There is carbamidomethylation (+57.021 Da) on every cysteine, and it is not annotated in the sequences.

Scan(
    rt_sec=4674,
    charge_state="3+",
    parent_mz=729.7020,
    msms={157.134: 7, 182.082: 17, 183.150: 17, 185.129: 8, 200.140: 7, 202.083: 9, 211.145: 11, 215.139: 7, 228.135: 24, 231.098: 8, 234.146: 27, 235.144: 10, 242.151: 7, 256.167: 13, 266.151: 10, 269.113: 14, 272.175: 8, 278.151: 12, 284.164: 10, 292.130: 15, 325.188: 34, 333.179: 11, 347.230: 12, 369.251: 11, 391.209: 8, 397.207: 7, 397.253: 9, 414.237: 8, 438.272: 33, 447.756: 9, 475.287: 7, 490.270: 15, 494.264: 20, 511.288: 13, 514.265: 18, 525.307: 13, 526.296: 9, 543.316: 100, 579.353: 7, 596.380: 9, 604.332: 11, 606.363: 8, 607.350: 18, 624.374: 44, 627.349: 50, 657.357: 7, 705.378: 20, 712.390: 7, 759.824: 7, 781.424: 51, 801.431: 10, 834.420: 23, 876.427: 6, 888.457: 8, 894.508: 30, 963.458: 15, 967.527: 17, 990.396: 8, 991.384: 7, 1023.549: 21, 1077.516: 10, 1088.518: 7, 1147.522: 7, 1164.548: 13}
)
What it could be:
1. IREDLPGLESNEETEQISK, probability 99%
Chemical formula: C91H151N25O37
Monoisotopic mass: 2186.0703 Da
Error: +6.3 ppm
Matched intensity: 34%
Bond coverage: 13 of 18
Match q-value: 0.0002
Organism: Nematostella vectensis
Neutral mass: 2186.084 Da
Order not shown by the fragments: I1-D4, P6-G7, S18-K19
Explained peaks: 234.146 = y2 | 347.230 = y3 | 391.209 = b7(2+) | 397.207 = PGLE internal | 447.756 = b8(2+) | 475.287 = y4 | 514.265 = b4 | 604.332 = y5 | 627.349 = b5 | 705.378 = y6 | 781.424 = b7 | 834.420 = y7 | 894.508 = b8 | 963.458 = y8 | 1023.549 = b9 | 1077.516 = y9 | 1147.522 = y10-NH3 | 1164.548 = y10

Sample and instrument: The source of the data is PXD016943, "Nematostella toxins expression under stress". Derived from Nematostella vectensis. Experimental condition: material: whole polyps (3 females pooled); strain: North Carolina population; treatment: control (20 °C, normal conditions). Digestion was done with trypsin. Spectra were acquired by HCD fragmentation; the instrument was Q Exactive.